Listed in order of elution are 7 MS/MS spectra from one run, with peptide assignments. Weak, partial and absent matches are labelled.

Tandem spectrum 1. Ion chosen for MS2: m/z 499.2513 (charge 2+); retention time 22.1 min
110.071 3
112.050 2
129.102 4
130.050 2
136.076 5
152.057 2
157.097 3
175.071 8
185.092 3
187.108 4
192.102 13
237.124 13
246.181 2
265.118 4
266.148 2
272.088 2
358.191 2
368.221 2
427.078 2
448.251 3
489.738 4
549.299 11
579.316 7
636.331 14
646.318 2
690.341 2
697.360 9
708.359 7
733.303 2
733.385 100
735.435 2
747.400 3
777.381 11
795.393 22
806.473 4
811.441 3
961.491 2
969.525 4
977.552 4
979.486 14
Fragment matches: {"448.251": "y4", "549.299": "y5", "636.331": "y6", "733.385": "y7", "265.118": "b2", "266.148": "y5-H2O^2", "358.191": "y7-H2O^2", "237.124": "a2", "157.097": "PS-CO internal", "175.071": "SS internal", "185.092": "PS internal", "187.108": "VS internal", "136.076": "Imm-Y"}
Candidate: YTPSTVSSR
Estimated probability: 60%
Runners-up: YTPSTVSRS (confidence 35%)

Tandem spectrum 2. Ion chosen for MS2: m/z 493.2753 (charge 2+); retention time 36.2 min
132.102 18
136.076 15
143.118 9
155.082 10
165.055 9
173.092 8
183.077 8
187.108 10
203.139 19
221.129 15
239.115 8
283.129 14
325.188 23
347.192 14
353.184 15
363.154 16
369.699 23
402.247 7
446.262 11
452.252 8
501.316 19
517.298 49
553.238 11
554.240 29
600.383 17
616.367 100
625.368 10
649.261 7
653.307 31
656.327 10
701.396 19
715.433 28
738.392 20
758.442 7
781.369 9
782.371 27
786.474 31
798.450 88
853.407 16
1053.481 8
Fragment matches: {"402.247": "y4", "501.316": "y5", "600.383": "y6"}
Candidate: DAAQVVVAGR
Estimated probability: 85%
Modifications: none
Likely co-fragmented peptide: EAAVVAVAEK (2+, m/z 493.78): y3 347.192, y4 446.262, y5 517.298, y6 616.367, y7 715.433, y8 786.474

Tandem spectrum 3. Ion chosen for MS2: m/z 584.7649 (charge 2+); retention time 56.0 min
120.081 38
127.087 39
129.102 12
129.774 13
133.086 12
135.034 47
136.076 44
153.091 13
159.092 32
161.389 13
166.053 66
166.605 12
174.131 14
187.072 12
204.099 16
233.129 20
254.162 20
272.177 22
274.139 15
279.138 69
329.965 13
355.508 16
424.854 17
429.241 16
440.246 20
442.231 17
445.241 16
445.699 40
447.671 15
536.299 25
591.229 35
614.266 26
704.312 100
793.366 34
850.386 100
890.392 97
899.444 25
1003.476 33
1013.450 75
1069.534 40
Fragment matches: {"166.053": "y1", "279.138": "y2", "591.229": "b5", "704.312": "b6", "890.392": "b7", "445.699": "b7^2", "1003.476": "b8", "1013.450": "y8-H2O", "159.092": "Imm-W"}
Candidate: HHSNDIWIM[+15.9949]
Estimated probability: 85%
Modifications: oxidation on M9

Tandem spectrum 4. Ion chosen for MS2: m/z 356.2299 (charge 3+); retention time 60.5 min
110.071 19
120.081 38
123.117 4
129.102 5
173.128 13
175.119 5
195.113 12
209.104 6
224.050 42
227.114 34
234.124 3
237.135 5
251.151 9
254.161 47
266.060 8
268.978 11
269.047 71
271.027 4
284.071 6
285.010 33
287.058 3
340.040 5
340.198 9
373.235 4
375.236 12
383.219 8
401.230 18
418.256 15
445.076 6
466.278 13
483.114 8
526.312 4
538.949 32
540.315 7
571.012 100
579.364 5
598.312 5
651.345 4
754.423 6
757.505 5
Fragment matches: no assignments
Candidate: unknown

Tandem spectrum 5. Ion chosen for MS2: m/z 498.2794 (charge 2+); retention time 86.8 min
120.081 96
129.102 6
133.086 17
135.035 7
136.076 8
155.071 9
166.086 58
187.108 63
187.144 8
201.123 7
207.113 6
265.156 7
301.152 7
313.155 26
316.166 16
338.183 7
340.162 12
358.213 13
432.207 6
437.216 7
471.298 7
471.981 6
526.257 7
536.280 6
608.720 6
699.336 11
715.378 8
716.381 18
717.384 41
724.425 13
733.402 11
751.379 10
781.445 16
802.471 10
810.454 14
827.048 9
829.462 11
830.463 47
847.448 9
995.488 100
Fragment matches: no assignments
Candidate: unassigned

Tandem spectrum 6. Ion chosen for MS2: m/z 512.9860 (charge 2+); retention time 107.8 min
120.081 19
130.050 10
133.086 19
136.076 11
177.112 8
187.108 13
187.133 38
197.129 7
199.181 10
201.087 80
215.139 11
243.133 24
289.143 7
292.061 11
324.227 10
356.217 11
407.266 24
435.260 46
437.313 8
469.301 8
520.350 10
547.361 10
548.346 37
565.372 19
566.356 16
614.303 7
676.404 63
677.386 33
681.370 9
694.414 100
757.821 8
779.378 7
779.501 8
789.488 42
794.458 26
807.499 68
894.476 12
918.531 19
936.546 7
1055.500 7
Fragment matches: no assignments
Candidate: no peptide assigned

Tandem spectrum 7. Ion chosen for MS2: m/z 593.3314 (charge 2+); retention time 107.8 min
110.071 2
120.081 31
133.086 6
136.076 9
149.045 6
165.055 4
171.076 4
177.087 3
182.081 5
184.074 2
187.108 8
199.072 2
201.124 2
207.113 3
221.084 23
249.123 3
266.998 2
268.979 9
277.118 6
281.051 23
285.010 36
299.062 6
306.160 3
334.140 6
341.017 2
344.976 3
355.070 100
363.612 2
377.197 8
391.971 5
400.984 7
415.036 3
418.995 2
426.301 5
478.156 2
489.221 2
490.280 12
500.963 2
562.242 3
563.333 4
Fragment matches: no assignments
Candidate: no reliable match

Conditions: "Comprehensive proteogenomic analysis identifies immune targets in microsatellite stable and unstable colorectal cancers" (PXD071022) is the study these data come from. Source species: Homo sapiens. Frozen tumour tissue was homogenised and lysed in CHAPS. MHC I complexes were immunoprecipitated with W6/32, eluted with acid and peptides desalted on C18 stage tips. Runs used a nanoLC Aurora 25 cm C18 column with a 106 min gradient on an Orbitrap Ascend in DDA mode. The analysis was done without digesting the sample with a protease. Acquisition instrument: Orbitrap Ascend.